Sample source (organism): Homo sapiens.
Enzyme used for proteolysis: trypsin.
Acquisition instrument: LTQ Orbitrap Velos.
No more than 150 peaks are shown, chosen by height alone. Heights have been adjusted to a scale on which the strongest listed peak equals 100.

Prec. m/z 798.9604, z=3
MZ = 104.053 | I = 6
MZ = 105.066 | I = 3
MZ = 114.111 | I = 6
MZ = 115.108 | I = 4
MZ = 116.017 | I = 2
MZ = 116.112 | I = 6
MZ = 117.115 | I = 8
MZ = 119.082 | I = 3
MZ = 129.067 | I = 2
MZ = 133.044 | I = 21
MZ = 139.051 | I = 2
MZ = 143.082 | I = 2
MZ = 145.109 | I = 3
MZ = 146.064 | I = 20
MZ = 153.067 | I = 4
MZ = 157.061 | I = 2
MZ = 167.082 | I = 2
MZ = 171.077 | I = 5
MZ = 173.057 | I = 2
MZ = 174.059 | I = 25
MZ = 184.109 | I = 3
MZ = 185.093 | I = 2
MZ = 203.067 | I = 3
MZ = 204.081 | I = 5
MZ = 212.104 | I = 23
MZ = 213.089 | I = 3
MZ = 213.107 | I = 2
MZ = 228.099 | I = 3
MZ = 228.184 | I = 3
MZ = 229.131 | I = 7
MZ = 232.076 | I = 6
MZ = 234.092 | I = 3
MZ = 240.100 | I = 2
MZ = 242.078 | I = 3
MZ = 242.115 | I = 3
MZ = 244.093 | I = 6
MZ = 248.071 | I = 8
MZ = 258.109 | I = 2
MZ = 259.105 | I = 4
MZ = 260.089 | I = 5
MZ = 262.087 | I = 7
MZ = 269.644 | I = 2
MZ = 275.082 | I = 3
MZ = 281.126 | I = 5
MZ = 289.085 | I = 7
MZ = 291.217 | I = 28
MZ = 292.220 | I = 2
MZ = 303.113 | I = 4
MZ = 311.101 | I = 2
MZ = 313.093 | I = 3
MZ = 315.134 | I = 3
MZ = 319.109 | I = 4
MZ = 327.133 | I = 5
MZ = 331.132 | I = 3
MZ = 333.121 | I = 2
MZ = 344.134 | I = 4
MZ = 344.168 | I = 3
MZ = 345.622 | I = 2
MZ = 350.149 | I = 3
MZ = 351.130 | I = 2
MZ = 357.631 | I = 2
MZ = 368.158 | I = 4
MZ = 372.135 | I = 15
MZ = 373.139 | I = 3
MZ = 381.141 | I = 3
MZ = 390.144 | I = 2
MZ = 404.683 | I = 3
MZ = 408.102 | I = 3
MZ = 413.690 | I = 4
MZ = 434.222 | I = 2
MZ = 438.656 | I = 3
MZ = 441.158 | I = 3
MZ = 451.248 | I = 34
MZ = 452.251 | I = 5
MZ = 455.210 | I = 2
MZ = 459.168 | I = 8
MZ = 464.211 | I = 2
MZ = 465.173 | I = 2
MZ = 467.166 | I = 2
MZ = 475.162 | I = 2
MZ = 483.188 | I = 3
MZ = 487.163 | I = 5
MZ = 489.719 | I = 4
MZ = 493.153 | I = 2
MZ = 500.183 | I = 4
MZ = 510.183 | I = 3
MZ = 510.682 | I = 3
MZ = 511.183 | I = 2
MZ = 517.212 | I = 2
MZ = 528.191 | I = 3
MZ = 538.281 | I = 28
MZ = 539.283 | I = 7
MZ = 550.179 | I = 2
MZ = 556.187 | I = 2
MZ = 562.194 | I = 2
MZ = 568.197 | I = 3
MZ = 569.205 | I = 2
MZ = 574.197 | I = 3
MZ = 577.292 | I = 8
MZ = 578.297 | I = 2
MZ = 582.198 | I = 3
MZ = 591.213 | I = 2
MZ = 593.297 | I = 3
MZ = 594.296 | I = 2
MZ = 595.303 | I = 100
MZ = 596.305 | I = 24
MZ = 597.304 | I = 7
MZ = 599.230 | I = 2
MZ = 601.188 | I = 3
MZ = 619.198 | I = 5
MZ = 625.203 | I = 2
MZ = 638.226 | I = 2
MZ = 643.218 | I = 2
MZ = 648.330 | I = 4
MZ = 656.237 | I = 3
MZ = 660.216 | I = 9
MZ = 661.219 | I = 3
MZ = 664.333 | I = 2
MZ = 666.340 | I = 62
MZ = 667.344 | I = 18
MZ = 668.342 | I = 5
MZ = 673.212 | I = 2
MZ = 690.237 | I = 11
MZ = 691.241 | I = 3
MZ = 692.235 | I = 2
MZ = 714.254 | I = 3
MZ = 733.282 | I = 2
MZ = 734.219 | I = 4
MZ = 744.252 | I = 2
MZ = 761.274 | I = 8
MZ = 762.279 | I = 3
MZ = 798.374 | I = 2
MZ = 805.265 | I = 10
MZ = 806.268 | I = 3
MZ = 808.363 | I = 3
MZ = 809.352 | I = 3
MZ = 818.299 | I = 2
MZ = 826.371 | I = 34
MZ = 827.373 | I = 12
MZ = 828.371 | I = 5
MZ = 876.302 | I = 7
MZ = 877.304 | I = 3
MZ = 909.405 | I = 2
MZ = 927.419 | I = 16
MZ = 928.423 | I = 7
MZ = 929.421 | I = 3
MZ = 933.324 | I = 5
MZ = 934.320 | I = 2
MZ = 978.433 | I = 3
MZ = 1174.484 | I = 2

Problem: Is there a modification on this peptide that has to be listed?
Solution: Yes, the peptide is modified: acetylation on the N-terminus, carbamidomethylation on C5, carbamidomethylation on C7, carbamidomethylation on C13, carbamidomethylation on C15, carbamidomethylation on C19 and an iTRAQ 4-plex tag on K20.

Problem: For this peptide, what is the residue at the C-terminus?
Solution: Lysine [K].

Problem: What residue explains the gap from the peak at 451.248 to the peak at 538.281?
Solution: Subtraction gives 87.033, which matches the residue mass of serine (S) (87.032).

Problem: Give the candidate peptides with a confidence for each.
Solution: (ac)-MDPNC(cam)SC(cam)AAGDSC(cam)TC(cam)AGSC(cam)K(itraq4) (high, 99%)

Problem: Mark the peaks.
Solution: 104.053 (Imm-M), 114.111 (tag reporter), 115.108 (tag reporter), 116.112 (tag reporter), 117.115 (tag reporter), 129.067 (internal AG), 133.044 (Imm-C(cam)), 143.082 (internal AA), 145.109 (intact tag), 146.064 (a1), 173.057 (internal GD), 174.059 (b1), 184.109 (internal PN-CO), 185.093 (internal DP-CO), 203.067 (internal DS), 204.081 (internal C(cam)A-CO), 212.104 (internal PN), 213.089 (internal DP), 213.107 (internal PN M+1), 232.076 (internal C(cam)A), 234.092 (internal C(cam)T-CO), 242.078 (internal GDS-H2O), 244.093 (internal AGD), 248.071 (internal C(cam)S), 260.089 (internal GDS), 262.087 (internal C(cam)T), 269.644 (y3^2), 275.082 (internal NC(cam)), 289.085 (b2), 291.217 (y1), 292.220 (y1 M+1), 303.113 (internal C(cam)AA), 315.134 (internal AAGD), 319.109 (internal SC(cam)A), 327.133 (internal DPN), 372.135 (internal PNC(cam)), 373.139 (internal PNC(cam) M+1), 390.144 (internal SC(cam)AA), 404.683 (y6-H2O^2), 408.102 (internal C(cam)SC(cam)), 413.690 (y6^2), 434.222 (y2-NH3), 451.248 (y2), 452.251 (y2 M+1), 455.210 (y7-H2O^2), 459.168 (internal PNC(cam)S), 464.211 (y7^2), 487.163 (internal DPNC(cam)), 493.153 (internal C(cam)TC(cam)A), 500.183 (b4), 538.281 (y3), 539.283 (y3 M+1), 577.292 (y4-H2O), 578.297 (y4-H2O M+1), 595.303 (y4), 596.305 (y4 M+1), 597.304 (y4 M+2), 619.198 (internal PNC(cam)SC(cam)), 648.330 (y5-H2O), 660.216 (b5), 661.219 (b5 M+1), 666.340 (y5), 667.344 (y5 M+1), 668.342 (y5 M+2), 690.237 (internal PNC(cam)SC(cam)A), 691.241 (internal PNC(cam)SC(cam)A M+1), 808.363 (y6-H2O), 809.352 (y6-NH3), 826.371 (y6), 827.373 (y6 M+1), 828.371 (y6 M+2), 909.405 (y7-H2O), 927.419 (y7), 928.423 (y7 M+1), 929.421 (y7 M+2), 1174.484 (y9)

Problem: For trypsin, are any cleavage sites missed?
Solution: No missed sites.